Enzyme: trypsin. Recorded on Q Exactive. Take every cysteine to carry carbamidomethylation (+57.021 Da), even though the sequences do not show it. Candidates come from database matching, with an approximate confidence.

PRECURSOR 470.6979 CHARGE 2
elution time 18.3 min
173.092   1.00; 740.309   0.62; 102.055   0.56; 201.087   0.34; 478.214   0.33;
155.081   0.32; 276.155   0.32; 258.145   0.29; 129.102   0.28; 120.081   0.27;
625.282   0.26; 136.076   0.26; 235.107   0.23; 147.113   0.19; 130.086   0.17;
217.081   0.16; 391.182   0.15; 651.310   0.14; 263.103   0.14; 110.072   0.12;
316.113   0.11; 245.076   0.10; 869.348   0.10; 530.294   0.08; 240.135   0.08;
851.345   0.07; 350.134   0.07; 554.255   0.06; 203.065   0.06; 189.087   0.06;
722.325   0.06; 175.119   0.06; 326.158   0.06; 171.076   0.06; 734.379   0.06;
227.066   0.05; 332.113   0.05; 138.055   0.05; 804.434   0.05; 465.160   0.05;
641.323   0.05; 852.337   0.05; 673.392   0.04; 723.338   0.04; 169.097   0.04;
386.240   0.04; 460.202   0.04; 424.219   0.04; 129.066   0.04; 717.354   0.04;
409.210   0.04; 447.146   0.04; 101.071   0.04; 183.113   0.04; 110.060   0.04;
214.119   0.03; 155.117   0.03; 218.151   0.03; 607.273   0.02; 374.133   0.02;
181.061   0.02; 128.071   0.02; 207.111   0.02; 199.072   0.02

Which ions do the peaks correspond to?
147.11 is y1 | 276.16 is y2 | 391.18 is y3 | 478.21 is y4 | 625.28 is y5 | 740.31 is y6 | 869.35 is y7 | 201.09 is b2 | 316.11 is b3 | 129.10 is y1-H2O | 130.09 is y1-NH3 | 258.15 is y2-H2O | 460.20 is y4-H2O | 607.27 is y5-H2O | 851.35 is y7-H2O | 173.09 is a2 | 203.07 is int(SD) | 207.11 is int(FS-CO) | 217.08 is int(ED-CO) | 227.07 is int(ED-H2O) | 235.11 is int(FS) | 245.08 is int(ED) | 263.10 is int(DF) | 350.13 is int(DFS) | 465.16 is int(DFSD) | 102.06 is imm. E | 120.08 is imm. F

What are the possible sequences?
{"AEDFSDEK": 0.99}

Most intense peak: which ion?
The signal at m/z 173.092 is annotated a2: the first 2 residues (AE), charge 1+, minus CO.

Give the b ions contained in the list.
b2 and b3.

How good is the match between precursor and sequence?
Error in ppm: -1.0 (calculated m/z 470.6984).